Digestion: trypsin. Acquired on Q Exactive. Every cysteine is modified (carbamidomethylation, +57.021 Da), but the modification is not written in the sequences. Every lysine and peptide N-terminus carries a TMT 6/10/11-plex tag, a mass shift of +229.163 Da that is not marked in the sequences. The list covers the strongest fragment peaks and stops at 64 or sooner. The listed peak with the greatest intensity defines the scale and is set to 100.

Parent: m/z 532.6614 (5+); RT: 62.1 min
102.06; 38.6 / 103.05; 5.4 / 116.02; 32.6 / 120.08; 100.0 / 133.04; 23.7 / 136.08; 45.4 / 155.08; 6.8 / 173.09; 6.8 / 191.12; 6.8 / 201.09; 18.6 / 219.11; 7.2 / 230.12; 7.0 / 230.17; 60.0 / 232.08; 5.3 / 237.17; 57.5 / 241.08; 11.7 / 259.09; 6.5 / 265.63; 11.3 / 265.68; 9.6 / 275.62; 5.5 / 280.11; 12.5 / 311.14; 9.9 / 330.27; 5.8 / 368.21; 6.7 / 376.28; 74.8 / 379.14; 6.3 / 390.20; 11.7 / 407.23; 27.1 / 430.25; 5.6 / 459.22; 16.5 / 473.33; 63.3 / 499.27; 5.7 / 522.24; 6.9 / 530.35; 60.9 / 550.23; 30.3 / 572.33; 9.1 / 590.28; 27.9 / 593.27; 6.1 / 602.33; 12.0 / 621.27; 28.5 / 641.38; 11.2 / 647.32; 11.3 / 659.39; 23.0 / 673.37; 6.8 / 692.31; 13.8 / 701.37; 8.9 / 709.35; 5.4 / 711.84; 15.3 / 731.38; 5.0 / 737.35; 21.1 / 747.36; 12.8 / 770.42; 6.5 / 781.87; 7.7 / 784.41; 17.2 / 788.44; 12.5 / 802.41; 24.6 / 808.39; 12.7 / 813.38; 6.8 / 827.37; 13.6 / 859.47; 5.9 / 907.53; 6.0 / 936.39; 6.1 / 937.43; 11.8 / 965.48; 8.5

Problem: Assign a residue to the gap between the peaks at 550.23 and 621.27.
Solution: Observed difference: 71.04. Matching residue: alanine (A). Residue mass: 71.04.

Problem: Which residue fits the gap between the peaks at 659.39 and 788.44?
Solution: The observed gap, 129.05, agrees with the residue mass of glutamate (E), 129.04.

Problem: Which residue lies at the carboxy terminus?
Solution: Lysine, written K.

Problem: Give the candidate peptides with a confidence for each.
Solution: CCAAEDKEACFAEEGPK (0.99)

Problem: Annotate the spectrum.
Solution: 102.06 [immonium E], 120.08 [immonium F], 133.04 [immonium C(cam)], 155.08 [int(GP)], 173.09 [int(AE-CO)], 191.12 [int(FA-CO)], 201.09 [int(AE)], 219.11 [int(FA)], 230.17 [intact tag], 232.08 [int(CA)], 237.17 [y2++], 241.08 [int(EE-H2O)], 259.09 [int(EE)], 265.68 [y3++], 376.28 [y1+], 379.14 [int(ACF)], 390.20 [b1+], 473.33 [y2+], 522.24 [a2+], 530.35 [y3+], 550.23 [b2+], 593.27 [a3+], 602.33 [int(EDK)], 621.27 [b3+], 641.38 [y4-H2O+], 647.32 [b7++], 659.39 [y4+], 673.37 [int(AEDK)], 692.31 [b4+], 711.84 [b8++], 731.38 [int(EDKE)], 747.36 [b9++], 770.42 [y5-H2O+], 788.44 [y5+], 827.37 [b10++], 859.47 [y6+]

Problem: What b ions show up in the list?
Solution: b1, b2, b3, b4, b7, b8, b9 and b10.